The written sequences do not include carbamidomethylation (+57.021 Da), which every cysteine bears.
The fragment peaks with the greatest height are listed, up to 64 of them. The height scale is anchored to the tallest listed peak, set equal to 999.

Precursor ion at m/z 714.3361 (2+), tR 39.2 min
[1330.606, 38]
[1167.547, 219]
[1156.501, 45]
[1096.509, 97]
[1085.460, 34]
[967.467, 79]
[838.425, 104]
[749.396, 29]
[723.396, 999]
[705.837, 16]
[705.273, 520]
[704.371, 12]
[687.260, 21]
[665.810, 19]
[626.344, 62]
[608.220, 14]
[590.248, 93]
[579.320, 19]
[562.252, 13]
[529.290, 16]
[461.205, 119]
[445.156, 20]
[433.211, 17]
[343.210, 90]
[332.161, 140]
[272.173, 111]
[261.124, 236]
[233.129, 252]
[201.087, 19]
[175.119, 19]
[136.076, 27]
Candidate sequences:
  PYAEEDPPWAPR - confident
Mods: none
Calculated monoisotopic mass: 1426.6517 Da
Share of listed intensity explained: 97%
Species: Homo sapiens
Order not shown by the fragments: none
Fragment matches:
136.076 Imm-Y
175.119 y1
201.087 int. AE
233.129 a2
261.124 b2
272.173 y2
332.161 b3
343.210 y3
433.211 a4
445.156 int. AEED
461.205 b4
529.290 y4
562.252 a5
590.248 b5
626.344 y5
665.810 y11++
687.260 b6-H2O
705.273 b6
723.396 y6
838.425 y7
967.467 y8
1085.460 b9
1096.509 y9
1156.501 b10
1167.547 y10
1330.606 y11

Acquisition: organism=Homo sapiens. These are HCD spectra.